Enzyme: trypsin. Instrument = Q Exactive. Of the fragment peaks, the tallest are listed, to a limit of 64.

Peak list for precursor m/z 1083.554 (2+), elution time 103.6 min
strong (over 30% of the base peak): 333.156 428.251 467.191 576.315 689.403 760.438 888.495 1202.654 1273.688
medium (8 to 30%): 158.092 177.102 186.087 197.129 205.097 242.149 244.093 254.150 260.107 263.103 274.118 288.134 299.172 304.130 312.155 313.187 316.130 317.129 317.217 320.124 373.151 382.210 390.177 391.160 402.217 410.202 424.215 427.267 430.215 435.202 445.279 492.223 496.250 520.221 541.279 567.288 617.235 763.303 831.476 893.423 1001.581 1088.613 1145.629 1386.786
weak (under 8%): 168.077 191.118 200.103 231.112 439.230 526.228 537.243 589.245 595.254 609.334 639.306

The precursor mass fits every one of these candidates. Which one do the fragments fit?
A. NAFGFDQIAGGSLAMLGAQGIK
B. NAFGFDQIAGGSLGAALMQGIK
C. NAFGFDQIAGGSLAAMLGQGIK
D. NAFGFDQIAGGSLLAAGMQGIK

Answer: B (NAFGFDQIAGGSLGAALMQGIK).

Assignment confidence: near certain
Labelled peaks: 158.092 [a2], 168.077 [b2-H2O], 177.102 [internal FG-CO], 186.087 [b2], 200.103 [internal GAA], 205.097 [internal FG], 242.149 [internal QI], 244.093 [internal DQ], 260.107 [internal MQ], 263.103 [internal FD], 299.172 [internal QGI], 313.187 [internal QIA], 316.130 [b3-NH3], 317.129 [internal MQG], 317.217 [y3], 320.124 [internal GFD], 333.156 [b3], 373.151 [b4-NH3], 390.177 [b4], 391.160 [internal FDQ], 427.267 [y4-H2O], 428.251 [y4-NH3], 430.215 [internal LMQG], 445.279 [y4], 467.191 [internal FGFD], 520.221 [b5-NH3], 537.243 [b5], 576.315 [y5], 689.403 [y6], 760.438 [y7], 763.303 [b7-NH3], 831.476 [y8], 888.495 [y9], 893.423 [b8], 1001.581 [y10], 1088.613 [y11], 1145.629 [y12], 1202.654 [y13], 1273.688 [y14], 1386.786 [y15]